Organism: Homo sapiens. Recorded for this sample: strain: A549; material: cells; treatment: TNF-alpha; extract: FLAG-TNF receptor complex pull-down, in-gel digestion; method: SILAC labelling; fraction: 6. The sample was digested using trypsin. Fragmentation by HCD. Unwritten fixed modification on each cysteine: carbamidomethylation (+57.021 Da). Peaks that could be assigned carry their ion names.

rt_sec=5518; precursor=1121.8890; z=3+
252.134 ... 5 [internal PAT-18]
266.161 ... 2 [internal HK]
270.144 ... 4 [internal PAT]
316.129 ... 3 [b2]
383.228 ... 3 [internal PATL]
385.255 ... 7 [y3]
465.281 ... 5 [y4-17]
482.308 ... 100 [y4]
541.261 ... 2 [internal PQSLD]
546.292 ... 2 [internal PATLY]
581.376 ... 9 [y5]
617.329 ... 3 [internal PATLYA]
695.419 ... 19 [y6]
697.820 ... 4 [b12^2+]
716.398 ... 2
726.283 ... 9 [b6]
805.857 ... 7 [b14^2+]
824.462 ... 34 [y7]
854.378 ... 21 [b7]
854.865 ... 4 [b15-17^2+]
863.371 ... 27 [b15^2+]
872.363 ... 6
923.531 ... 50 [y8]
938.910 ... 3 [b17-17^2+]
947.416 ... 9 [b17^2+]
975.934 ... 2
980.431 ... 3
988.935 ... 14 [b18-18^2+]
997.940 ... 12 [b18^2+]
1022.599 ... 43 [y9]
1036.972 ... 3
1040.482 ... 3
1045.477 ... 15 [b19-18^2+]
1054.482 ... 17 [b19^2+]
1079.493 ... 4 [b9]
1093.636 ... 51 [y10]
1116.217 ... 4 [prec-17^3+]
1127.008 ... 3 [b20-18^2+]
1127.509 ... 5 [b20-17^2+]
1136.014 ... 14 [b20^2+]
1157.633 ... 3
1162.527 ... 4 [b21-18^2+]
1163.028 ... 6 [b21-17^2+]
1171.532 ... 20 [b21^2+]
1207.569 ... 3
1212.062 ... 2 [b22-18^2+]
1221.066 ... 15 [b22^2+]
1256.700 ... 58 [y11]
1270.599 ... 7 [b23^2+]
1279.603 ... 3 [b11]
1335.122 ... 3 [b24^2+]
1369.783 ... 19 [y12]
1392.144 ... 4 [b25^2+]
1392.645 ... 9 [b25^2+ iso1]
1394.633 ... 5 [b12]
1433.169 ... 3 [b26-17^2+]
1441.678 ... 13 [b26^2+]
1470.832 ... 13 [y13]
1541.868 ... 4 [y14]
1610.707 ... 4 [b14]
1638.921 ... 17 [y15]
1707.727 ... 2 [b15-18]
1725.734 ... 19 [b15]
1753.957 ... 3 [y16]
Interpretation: WEDSAHKPQSLDTDDPATLYAVVENVPPLR 0.99
Modified residues: none
Elemental formula: C149H227N39O50
Calculated monoisotopic mass: 3362.6419 Da
Precursor error: +1.0 ppm
From protein: Tumor necrosis factor receptor superfamily member 1A (TNFRSF1A, P19438)
Location: 341-370
Order taken from the database: W1-E2, D3-H6, P8-Q9, S10-L11, T13-D14, P28-R30